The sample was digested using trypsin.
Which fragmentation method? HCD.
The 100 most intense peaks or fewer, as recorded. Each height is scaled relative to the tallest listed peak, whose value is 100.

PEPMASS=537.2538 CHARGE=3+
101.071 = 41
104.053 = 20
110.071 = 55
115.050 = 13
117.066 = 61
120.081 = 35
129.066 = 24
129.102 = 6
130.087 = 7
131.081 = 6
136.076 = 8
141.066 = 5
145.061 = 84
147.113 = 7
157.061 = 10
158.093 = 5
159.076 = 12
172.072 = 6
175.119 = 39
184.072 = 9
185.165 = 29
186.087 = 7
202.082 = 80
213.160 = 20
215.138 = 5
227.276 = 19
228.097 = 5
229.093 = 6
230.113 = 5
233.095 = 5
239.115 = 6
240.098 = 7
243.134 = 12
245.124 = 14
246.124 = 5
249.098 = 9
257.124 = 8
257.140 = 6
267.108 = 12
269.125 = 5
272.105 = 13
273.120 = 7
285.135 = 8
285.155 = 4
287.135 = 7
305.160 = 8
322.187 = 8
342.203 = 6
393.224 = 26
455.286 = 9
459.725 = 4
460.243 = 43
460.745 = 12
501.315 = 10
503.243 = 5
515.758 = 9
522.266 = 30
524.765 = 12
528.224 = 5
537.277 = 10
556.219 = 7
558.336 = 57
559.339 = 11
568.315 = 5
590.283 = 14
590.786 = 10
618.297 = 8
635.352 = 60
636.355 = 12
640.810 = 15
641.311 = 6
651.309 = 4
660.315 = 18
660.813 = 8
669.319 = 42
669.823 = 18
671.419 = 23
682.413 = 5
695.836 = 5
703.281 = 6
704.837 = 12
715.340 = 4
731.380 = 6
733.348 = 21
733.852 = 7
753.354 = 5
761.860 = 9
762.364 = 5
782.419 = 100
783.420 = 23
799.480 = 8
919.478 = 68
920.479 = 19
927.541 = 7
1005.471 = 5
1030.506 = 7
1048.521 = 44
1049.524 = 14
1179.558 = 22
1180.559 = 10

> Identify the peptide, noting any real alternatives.
1. SGGAGTMEHFLEAFR | secure

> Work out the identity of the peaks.
101.071 internal-GA-CO; 104.053 imm. M; 110.071 imm. H; 115.050 internal-GG; 117.066 a2; 120.081 imm. F; 129.066 internal-GA; 131.081 internal-GT-CO; 141.066 internal-GT-H2O; 145.061 b2; 158.093 y1-NH3; 159.076 internal-GT; 175.119 y1; 184.072 b3-H2O; 186.087 internal-GGA; 202.082 b3; 215.138 internal-LE-CO; 230.113 internal-AGT; 233.095 internal-TM; 239.115 internal-EH-CO; 243.134 internal-LE; 245.124 a4; 249.098 internal-EH-H2O; 257.140 internal-HF-CO; 267.108 internal-EH; 273.120 b4; 285.135 internal-HF; 287.135 internal-GAGT; 305.160 y2-NH3; 322.187 y2; 393.224 y3; 460.243 y7^2+; 460.745 y7^2+ M+1; 515.758 y8-H2O^2+; 522.266 y4; 524.765 y8^2+; 590.283 y9^2+; 590.786 y9^2+ M+1; 635.352 y5; 636.355 y5 M+1; 640.810 y10^2+; 641.311 y10^2+ M+1; 660.315 y11-H2O^2+; 660.813 y11-H2O^2+ M+1; 669.319 y11^2+; 669.823 y11^2+ M+1; 695.836 y12-H2O^2+; 704.837 y12^2+; 733.348 y13^2+; 733.852 y13^2+ M+1; 761.860 y14^2+; 762.364 y14^2+ M+1; 782.419 y6; 783.420 y6 M+1; 919.478 y7; 920.479 y7 M+1; 1030.506 y8-H2O; 1048.521 y8; 1049.524 y8 M+1; 1179.558 y9; 1180.559 y9 M+1